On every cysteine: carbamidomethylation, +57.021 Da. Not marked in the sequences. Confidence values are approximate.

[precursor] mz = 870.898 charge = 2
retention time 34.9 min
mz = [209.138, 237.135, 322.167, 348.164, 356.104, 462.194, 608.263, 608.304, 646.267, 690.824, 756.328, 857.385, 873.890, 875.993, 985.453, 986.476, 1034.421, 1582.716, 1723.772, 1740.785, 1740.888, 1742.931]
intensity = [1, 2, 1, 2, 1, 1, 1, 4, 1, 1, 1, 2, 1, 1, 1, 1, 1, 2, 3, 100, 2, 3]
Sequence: HVEENFDYVGDAFAK, probability 0.90
Molecular formula: C79H109N19O26 | Monoisotopic mass: 1739.7791 Da | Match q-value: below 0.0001 | Protein match: DUF1178 domain-containing protein (CCNA_00870, A0A0H3C6Q1) | Position in protein: 83-97 | Species: Caulobacter vibrioides | Neutral mass: 1739.781 Da
Annotated peaks:
a2	209.138
b2	237.135
b3-18	348.164
y6	608.304
b6	756.328
y9	985.453
b8	1034.421
parent	1740.785

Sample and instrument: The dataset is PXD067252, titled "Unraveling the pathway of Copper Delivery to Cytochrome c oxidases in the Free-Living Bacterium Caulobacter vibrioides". Species sampled: Caulobacter vibrioides NA1000. Sample details: strain: NA1000; material: whole cells. The protease here was trypsin. Acquired on timsTOF Pro.